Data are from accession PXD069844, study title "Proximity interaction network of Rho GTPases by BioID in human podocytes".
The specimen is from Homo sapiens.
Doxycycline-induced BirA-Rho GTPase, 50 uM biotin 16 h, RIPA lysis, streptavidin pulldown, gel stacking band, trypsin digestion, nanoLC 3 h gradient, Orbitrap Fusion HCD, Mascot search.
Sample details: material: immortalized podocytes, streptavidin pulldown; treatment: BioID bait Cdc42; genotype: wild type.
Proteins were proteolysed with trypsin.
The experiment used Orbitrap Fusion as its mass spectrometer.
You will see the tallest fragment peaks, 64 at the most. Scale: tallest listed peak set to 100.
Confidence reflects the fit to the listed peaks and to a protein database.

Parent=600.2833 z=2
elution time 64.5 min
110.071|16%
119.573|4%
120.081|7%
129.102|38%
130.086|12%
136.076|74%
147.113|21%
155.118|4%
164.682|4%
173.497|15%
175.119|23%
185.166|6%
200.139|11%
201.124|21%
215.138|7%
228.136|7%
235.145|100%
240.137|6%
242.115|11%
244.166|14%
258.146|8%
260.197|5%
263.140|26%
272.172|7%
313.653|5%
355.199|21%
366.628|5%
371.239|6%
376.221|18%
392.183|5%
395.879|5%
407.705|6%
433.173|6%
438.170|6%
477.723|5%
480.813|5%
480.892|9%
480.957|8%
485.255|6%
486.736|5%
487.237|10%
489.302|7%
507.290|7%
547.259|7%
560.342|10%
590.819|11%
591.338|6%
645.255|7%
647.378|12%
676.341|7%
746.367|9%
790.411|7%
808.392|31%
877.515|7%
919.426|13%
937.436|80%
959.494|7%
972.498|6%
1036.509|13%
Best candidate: YVEC(cm)SALTQK
Confidence in the match: very strong
Modified residues: carboxymethylation on C4; Theoretical neutral mass: 1198.5540 Da; Precursor mass error: -1.6 ppm; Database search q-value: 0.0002; Neutral mass: 1198.552 Da
Assignments:
y1-H2O: 129.102
y1-NH3: 130.086
Imm-Y: 136.076
y1: 147.113
internal LT: 215.138
a2: 235.145
y2-NH3: 258.146
b2: 263.140
y3: 376.221
b3: 392.183
y4: 489.302
y5: 560.342
y6: 647.378
y7: 808.392
y8-H2O: 919.426
y8: 937.436
y9: 1036.509